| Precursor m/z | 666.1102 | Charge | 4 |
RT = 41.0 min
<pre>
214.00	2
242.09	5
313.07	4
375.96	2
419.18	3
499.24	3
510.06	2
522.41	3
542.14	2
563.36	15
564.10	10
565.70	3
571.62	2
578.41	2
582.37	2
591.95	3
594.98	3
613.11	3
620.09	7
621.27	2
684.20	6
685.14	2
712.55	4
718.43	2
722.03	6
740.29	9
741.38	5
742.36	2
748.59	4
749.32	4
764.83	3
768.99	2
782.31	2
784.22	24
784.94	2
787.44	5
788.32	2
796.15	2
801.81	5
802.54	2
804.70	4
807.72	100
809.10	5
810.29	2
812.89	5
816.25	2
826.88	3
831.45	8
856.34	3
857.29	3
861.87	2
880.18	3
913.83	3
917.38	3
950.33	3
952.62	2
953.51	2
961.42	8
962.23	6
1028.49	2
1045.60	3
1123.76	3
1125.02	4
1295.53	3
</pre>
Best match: [Carbamidomethyl]-IAAGEKIPLSQEEIPLQGHAFEAR
Est. probability: 0.85
Also possible: none in contention
PTMs: carbamidomethylation on the N-terminus
Formula: C118H189N33O37
Precursor error: +7.3 ppm
Cleavages seen: 10 of 23
Protein: Methylcrotonoyl-CoA carboxylase subunit alpha, mitochondrial (Mccc1, Q99MR8)
Residues: 358-381
Species: Mus musculus
Precursor neutral mass: 2660.412 Da
Fragment annotation: a2 214.00, b2 242.09, b3 313.07, b8++ 419.18, b5 499.24, y10++ 563.36, b7 740.29, b7 isotope 741.38, b14++ 768.99, y21+++ 784.22, y7 787.44, y7 isotope 788.32, y22+++ 807.72, y14++ 812.89, y15++ 856.34, y17++ 961.42, y9 1028.49

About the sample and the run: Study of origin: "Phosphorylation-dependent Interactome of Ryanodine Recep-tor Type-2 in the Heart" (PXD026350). The sample was obtained from Mus musculus. Experimental condition: material: heart ventricle lysate. Enzyme: trypsin. Measured on LTQ Orbitrap Discovery (CID). Low-resolution MS/MS; allow 0.5 m/z on fragment masses.